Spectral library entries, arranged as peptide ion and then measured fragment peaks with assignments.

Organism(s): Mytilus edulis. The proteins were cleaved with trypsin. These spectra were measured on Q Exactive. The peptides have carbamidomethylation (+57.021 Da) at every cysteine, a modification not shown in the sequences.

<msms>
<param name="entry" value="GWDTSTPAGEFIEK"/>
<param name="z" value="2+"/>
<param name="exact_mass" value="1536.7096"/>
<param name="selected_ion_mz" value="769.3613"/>
<mzs>110.071 120.081 127.050 127.086 129.102 130.050 130.065 130.086 132.080 136.075 141.065 141.102 147.112 159.077 159.091 169.075 169.096 170.060 171.075 175.118 187.072 187.086 189.086 199.085 199.105 201.122 211.071 216.112 217.081 226.097 226.118 228.097 228.133 233.164 240.133 242.076 244.107 258.106 258.143 272.123 276.155 285.086 286.103 302.111 309.156 327.164 334.138 337.149 353.145 355.160 359.134 369.149 385.150 389.236 397.148 405.175 442.168 445.735 460.180 474.233 502.229 529.204 536.307 558.263 587.320 603.267 612.245 613.236 615.311 645.289 654.284 665.347 709.298 709.430 716.357 722.371 744.351 762.363 767.376 793.402 845.401 872.443 888.378 890.459 953.385 973.488 991.502 991.938 1020.611 1025.482 1034.485 1042.502 1060.521 1078.541 1108.599 1109.598 1179.587 1239.537 1276.587 1294.612</mzs>
<intensities>10 19 2 8 14 2 19 6 41 13 2 5 10 2 25 2 6 3 6 7 2 26 8 6 2 2 2 41 18 2 5 2 5 2 5 11 52 2 11 2 8 5 5 9 2 6 6 2 2 22 18 7 2 8 5 2 2 2 12 9 27 2 23 3 11 3 2 3 16 5 2 2 2 6 6 18 11 3 2 7 2 6 3 100 2 2 26 2 6 7 5 3 2 19 2 2 14 3 3 17</intensities>
<ann>"" "immonium F" "" "" "y1-H2O" "" "" "y1-NH3" "" "" "" "internal-PA-CO" "y1" "internal-GE-CO" "immonium W" "" "internal-PA" "" "internal-TS-H2O" "" "internal-GE" "" "internal-TS" "" "" "" "" "a2" "internal-DT" "b2-H2O" "internal-PAG" "" "" "" "" "" "b2" "internal-AGE" "y2-H2O" "" "y2" "" "" "internal-WD" "" "internal-TPAG" "internal-GEF" "" "" "internal-PAGE" "b3" "" "" "y3" "" "internal-AGEF" "b4-H2O" "y8(2+)" "b4" "" "internal-PAGEF" "b5-H2O" "y4" "" "" "" "" "" "internal-PAGEFI" "" "" "y5" "" "" "" "y6" "" "" "" "y7" "" "y8-H2O" "" "y8" "" "y9-H2O" "y9" "" "" "" "" "" "y10-H2O" "y10" "" "" "y11" "" "" "y12"</ann>
</msms>
Certainty: 0.99

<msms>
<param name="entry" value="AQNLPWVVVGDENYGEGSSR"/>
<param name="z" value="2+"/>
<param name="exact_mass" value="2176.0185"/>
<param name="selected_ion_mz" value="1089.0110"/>
<mzs>151.970 170.747 200.102 205.569 206.945 252.181 256.145 272.310 284.139 292.096 297.116 313.112 314.145 325.187 383.206 406.201 482.280 504.248 678.993 685.382 862.479 998.420 1028.577 1104.572 1106.561 1170.459 1176.518 1215.985 1269.529 1270.886 1281.170 1368.595 1467.666 1492.599 1653.724 1673.841 1750.804 1751.257</mzs>
<intensities>2 3 17 3 3 3 4 4 15 7 4 3 33 4 19 5 5 6 4 5 20 19 7 9 6 45 5 6 40 5 7 47 24 6 8 35 100 7</intensities>
<ann>"" "" "b2" "" "" "" "internal-PW-CO" "" "internal-PW" "" "b3-NH3" "" "b3" "internal-NLP" "internal-PWV" "y4" "" "" "" "" "" "y9" "" "" "" "y11" "" "" "y12" "" "" "y13" "y14" "" "" "" "y16" ""</ann>
</msms>
Certainty: 0.99